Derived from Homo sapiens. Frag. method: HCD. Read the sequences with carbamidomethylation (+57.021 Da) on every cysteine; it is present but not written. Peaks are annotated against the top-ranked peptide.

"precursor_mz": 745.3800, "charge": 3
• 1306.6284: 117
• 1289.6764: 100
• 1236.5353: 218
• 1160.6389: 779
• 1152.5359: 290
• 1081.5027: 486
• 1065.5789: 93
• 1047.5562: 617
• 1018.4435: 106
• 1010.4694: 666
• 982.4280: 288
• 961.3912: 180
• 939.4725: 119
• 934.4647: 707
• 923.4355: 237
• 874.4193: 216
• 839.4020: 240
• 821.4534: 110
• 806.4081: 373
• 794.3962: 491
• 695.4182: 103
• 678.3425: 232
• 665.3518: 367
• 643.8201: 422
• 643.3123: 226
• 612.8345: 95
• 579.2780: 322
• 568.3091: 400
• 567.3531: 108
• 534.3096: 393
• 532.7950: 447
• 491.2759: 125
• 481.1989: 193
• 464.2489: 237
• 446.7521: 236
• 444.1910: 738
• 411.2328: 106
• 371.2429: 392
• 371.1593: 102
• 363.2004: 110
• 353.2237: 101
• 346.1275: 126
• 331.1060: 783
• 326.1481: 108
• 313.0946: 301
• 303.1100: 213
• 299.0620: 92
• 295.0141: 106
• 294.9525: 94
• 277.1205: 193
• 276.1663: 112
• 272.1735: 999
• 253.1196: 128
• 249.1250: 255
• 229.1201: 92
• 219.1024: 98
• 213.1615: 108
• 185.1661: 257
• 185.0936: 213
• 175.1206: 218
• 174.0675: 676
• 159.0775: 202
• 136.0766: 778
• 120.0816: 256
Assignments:
y1: 175.1206
y2: 272.1735
y3: 371.2429
y4: 534.3096
y5: 665.3518
y6: 794.3962
y7: 923.4355
y8: 1010.4694
y9: 1081.5027
y10: 1152.5359
b6: 567.3531
b8: 695.4182
y12-H2O: 1306.6284
b10-H2O: 821.4534
int. SEE: 346.1275
Imm-Y: 136.0766
Peptide call: VPVSALGAGSAATAASEEMYVPR, high
Share of listed intensity explained: 32% | Protein: Centrosomal protein POC5 (POC5, Q8NA72) | Organism: Homo sapiens | Stretches of unproven order: V1-L6, G7-A8, G9-T13